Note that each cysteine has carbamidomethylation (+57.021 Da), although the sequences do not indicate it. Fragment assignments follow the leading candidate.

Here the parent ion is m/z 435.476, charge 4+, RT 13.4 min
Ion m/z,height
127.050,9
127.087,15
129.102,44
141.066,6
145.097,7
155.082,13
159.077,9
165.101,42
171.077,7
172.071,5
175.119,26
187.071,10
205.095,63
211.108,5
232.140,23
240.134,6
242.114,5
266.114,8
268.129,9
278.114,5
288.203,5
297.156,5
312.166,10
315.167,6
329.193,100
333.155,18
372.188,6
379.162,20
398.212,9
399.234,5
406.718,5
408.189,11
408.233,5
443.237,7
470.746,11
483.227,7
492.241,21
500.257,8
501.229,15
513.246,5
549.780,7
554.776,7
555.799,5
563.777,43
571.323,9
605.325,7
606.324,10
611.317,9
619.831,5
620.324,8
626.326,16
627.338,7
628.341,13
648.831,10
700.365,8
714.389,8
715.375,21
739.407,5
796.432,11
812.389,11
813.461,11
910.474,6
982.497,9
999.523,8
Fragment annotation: 175.119 (y1), 232.140 (y2), 329.193 (y3), 165.101 (y3^2+), 443.237 (y4), 500.257 (y5), 619.831 (y12^2+), 187.071 (b2), 315.167 (b3), 372.188 (b4), 501.229 (b5), 470.746 (b9^2+), 563.777 (b11^2+), 620.324 (b12^2+), 648.831 (b13^2+), 312.166 (y3-NH3), 297.156 (b3-H2O), 242.114 (b5-H2O^2+), 554.776 (b11-H2O^2+), 611.317 (b12-H2O^2+), 159.077 (a2), 127.087 (internal PG-CO), 155.082 (internal PG), 171.077 (internal P[Oxidation]G), 172.071 (internal GN), 626.326 (internal P[Oxidation]GLRGE)
Top hit: GEKGEP[Oxidation]GLRGEIGNPGR
Estimated confidence: 70%
Measured neutral mass: 1737.875 Da

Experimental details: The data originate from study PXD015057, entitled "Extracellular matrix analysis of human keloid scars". Organism: Homo sapiens. The sample: material: dermis (de-epithelialized skin); extract: 4 M guanidine hydrochloride (integral ECM fraction). Proteolysis: trypsin. The instrument used was Q Exactive.